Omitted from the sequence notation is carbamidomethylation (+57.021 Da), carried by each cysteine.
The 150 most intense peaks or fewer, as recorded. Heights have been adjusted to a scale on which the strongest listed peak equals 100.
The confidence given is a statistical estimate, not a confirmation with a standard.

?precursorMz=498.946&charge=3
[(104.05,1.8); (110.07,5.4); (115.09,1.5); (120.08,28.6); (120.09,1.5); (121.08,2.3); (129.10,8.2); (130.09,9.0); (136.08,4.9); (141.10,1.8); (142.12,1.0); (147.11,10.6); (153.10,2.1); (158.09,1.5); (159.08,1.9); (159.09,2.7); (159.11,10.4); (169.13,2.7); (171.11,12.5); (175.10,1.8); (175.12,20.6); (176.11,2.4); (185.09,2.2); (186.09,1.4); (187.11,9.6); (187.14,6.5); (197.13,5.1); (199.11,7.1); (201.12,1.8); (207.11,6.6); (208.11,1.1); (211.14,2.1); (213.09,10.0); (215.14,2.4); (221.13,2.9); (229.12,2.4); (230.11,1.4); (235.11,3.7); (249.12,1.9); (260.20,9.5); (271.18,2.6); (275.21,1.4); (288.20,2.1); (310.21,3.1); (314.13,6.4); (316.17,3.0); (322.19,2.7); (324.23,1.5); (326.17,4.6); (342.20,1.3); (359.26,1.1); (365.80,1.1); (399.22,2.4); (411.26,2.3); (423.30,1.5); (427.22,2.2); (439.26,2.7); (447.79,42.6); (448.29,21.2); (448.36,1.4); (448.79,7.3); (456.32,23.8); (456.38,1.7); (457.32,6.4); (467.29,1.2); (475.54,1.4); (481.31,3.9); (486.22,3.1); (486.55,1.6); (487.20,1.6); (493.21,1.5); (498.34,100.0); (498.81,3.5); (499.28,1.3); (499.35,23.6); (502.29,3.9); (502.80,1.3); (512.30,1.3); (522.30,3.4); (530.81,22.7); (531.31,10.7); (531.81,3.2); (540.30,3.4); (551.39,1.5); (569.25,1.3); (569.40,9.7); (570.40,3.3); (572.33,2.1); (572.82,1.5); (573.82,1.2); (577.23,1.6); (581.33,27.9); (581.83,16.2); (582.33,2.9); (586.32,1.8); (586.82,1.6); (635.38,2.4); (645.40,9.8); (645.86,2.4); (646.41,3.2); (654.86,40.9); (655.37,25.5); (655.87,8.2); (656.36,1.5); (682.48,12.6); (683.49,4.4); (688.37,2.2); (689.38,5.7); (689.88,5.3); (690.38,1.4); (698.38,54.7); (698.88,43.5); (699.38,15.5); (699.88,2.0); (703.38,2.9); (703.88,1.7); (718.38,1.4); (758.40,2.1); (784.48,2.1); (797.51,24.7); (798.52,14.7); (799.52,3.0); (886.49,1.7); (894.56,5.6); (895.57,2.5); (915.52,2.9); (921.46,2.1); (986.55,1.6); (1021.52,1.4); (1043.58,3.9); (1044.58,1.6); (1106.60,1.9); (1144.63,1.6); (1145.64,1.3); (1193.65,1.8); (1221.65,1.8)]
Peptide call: VSFTGAMRPFLIR, probability 0.99
Formula: C69H111N19O16S
Matched intensity: 45%
Source protein: Beta sliding clamp (BATR1942_18620, A0ABM5M3C4)
Residues: 349-361
Precursor neutral mass: 1493.816 Da
What each peak is: {"104.05": "imm(M)", "120.08": "imm(F)", "121.08": "imm(F) isotope", "158.09": "y1-NH3", "159.08": "int. TG", "159.11": "a2", "175.12": "y1", "187.11": "b2", "207.11": "int. SF-CO", "208.11": "int. SF-CO isotope", "221.13": "int. FT-CO", "230.11": "int. TGA", "235.11": "int. SF", "249.12": "int. FT", "271.18": "y2-NH3", "288.20": "y2", "316.17": "b3-H2O", "502.29": "y8 2+", "502.80": "y8 2+ isotope", "522.30": "y9-NH3 2+", "530.81": "y9 2+", "531.31": "y9 2+ isotope", "531.81": "y9 2+ 2nd isotope", "572.33": "y10-H2O 2+", "581.33": "y10 2+", "581.83": "y10 2+ isotope", "582.33": "y10 2+ 2nd isotope", "645.40": "y5", "645.86": "y11-H2O 2+", "646.41": "y5 isotope", "654.86": "y11 2+", "655.37": "y11 2+ isotope", "655.87": "y11 2+ 2nd isotope", "689.38": "y12-H2O 2+", "689.88": "y12-H2O 2+ isotope", "690.38": "y12-H2O 2+ 2nd isotope", "698.38": "y12 2+", "698.88": "y12 2+ isotope", "699.38": "y12 2+ 2nd isotope", "699.88": "y12 2+ 3rd isotope", "784.48": "y6-NH3", "915.52": "y7-NH3", "986.55": "y8-NH3", "1043.58": "y9-NH3", "1044.58": "y9-NH3 isotope", "1144.63": "y10-NH3", "1145.64": "y10-NH3 isotope"}
Probably co-isolated: TPDLLPVLK, 2+, precursor 498.31. Ions: y1 147.11, b2 199.11, y2 260.20, b3 314.13, b4 427.22, y4 456.32, b5 540.30, y5 569.40, y6 682.48, y7 797.51, y8 894.56

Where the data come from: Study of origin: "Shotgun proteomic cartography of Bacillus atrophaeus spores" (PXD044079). Derived from Bacillus atrophaeus ATCC 9372. Sample conditions: strain: ATCC 9372; material: spores; extract: SDS-PAGE single band, trypsin digest. Protease: trypsin. The instrument used was Q Exactive HF.